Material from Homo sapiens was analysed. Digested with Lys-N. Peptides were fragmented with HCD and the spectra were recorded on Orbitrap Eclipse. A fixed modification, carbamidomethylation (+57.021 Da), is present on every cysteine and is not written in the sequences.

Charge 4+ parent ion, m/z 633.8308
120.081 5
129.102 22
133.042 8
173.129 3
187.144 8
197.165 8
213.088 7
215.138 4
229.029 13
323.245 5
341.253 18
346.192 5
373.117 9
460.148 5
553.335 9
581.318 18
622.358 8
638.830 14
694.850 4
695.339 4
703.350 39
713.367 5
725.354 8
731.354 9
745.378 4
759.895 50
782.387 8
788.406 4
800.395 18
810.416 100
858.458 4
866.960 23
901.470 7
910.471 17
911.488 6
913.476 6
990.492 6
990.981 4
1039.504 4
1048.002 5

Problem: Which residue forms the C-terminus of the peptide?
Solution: A, alanine.

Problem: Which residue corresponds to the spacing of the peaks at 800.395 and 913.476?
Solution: Here the gap is 113.081, a match for leucine or isoleucine (L/I) with its residue mass of 113.084.

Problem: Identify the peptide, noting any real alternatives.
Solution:
1. KVIPDCSLTLEDFLRYRHQAA (firm, 99%)

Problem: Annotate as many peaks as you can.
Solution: y13(2+) at 810.416, y12(2+) at 759.895, y11(2+) at 703.350, y14(2+) at 866.960, b7 at 800.395, y9(2+) at 581.318, b3 at 341.253, y15(2+) at 910.471, y10(2+) at 638.830, b5 at 553.335, internal-PDC at 373.117, y18(3+) at 731.354, immonium C(cam) at 133.042, b7-H2O at 782.387, internal-LT-CO at 187.144, internal-PD at 213.088, y7 at 901.470, y16(2+) at 990.492, b8 at 913.476, y17(2+) at 1048.002, b3-H2O at 323.245, b6 at 713.367, immonium F at 120.081, internal-PDCS at 460.148, y14-NH3(2+) at 858.458, internal-LT at 215.138, y6 at 745.378, y17-NH3(2+) at 1039.504, y11-NH3(2+) at 694.850

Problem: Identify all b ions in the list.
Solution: b3, b5, b6, b7 and b8.

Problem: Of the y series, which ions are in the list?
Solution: y6, y7, y9, y10, y11, y12, y13, y14, y15, y16, y17 and y18.